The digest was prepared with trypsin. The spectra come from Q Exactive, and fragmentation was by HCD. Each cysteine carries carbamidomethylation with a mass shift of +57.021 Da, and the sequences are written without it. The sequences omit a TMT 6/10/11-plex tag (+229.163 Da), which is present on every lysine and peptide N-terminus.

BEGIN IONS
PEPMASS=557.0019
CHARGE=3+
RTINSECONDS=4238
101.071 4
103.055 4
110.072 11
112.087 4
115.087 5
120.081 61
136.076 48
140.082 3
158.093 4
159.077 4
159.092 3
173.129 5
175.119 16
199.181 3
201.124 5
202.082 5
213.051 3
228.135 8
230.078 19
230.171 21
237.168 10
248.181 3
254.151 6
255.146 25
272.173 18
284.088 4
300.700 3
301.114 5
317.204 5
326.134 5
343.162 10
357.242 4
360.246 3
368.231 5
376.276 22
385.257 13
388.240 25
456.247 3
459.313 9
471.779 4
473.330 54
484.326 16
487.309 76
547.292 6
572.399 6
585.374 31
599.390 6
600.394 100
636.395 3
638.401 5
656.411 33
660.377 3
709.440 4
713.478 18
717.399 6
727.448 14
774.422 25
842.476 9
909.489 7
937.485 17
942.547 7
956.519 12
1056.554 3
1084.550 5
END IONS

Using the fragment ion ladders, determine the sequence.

The precursor at m/z 557.0019, charge 3+, has a neutral mass of 1667.984 Da.

Start at 19.018 (water plus a proton) and follow the y series from the C-terminus:
y1 175.119: +156.101 = R
y2 272.173: +97.054 = P
y3 385.257: +113.084 = L/I
y4 484.326: +99.069 = V
y5 585.374: +101.048 = T
y6 656.411: +71.037 = A
y7 727.448: +71.037 = A
y8 842.476: +115.028 = D
y9 956.519: +114.043 = N
Difference between MH+ and the last y ion: 712.47 = a gap that this step does not resolve

b series, reading in from the N-terminus, initial value a proton (1.007):
b1 317.204: +316.197 = S with the terminal +229.16
b2 388.240: +71.036 = A
b3 487.309: +99.069 = V
b4 600.394: +113.085 = L/I
b5 713.478: +113.084 = L/I
b7 942.547: +229.069 = maybe D + N; order not shown

The matched peptide is SAVLINDAATVLPR, calculated mass 1667.977 Da. The mass differences alone cannot distinguish L from I.

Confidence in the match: secure
Fragment assignments: b4 600.394 | b3 487.309 | y6 656.411 | y5 585.374 | y2-NH3 255.146 | b2 388.240 | cleaved tag 230.171 | int. ND 230.078 | b5 713.478 | y2 272.173 | y4 484.326 | y1 175.119 | y7 727.448 | y3 385.257 | y9 956.519 | int. IND 343.162 | a3 459.313 | y8 842.476 | int. IN 228.135 | b7 942.547 | a4 572.399 | int. NDA 301.114 | b1 317.204 | int. TV-CO 173.129 | int. TV 201.124 | y6-H2O 638.401 | y3-NH3 368.231 | int. ND-CO 202.082 | y1-NH3 158.093 | y7-H2O 709.440 | Imm-R-NH3 112.087 | int. LIND 456.247 | a2 360.246